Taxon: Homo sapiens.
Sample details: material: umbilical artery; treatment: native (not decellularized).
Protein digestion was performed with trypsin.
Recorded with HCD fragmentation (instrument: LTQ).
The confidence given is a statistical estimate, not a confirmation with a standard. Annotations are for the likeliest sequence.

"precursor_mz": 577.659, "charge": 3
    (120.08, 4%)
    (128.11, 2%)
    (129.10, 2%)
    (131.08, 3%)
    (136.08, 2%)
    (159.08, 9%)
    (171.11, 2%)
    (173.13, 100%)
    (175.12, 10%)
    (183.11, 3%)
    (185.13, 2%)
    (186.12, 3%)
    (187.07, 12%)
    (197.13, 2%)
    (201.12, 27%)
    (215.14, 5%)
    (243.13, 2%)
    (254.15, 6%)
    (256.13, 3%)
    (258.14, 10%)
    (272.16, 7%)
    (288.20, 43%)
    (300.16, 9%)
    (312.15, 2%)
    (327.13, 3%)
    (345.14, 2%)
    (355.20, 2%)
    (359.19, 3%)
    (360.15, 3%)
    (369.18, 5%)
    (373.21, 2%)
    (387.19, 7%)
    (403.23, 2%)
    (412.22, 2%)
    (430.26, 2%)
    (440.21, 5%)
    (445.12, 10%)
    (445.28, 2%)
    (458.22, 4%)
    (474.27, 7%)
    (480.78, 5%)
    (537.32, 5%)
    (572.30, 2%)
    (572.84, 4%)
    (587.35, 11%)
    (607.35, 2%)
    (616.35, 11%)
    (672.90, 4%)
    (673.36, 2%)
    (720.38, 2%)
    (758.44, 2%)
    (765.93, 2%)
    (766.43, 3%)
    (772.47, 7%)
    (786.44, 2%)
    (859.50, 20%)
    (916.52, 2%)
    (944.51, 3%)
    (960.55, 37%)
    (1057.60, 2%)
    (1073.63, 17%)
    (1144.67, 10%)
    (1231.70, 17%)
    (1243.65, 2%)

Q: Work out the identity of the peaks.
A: 173.13: a2, 288.20: y2, 960.55: y8, 201.12: b2, 859.50: y7, 1073.63: y9, 1231.70: y11, 187.07: internal-GE, 587.35: y5, 616.35: y11(2+), 175.12: y1, 1144.67: y10, 258.14: b3, 300.16: internal-LGE, 159.08: internal-SA, 387.19: b4, 272.16: internal-ISA, 772.47: y6, 474.27: y4, 254.15: internal-ISA-18, 480.78: y8(2+), 215.14: internal-LT, 537.32: y9(2+), 369.18: b4-18, 572.84: y10(2+), 672.90: y12(2+), 183.11: b2-18, 766.43: y14(2+) isotope, 359.19: a4, 131.08: internal-SA-28, 403.23: y3, 765.93: y14(2+), 607.35: y11-18(2+), 197.13: internal-LT-18, 185.13: internal-AL, 373.21: internal-SALT, 243.13: internal-EI, 171.11: internal-LG

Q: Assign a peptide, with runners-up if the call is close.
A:
* SLGEISALTSK[Carbamidomethyl]LADLR, 90%

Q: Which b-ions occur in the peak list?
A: b2, b3 and b4.

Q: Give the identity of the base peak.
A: The peak at m/z 173.13 is assigned to a2, which represents the first 2 residues (SL), charge 1+, minus CO.

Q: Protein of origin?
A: Vinculin (VCL, P18206), residues 434 to 449.

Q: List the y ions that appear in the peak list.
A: y1, y2, y3, y4, y5, y6, y7, y8, y9, y10, y11, y12 and y14.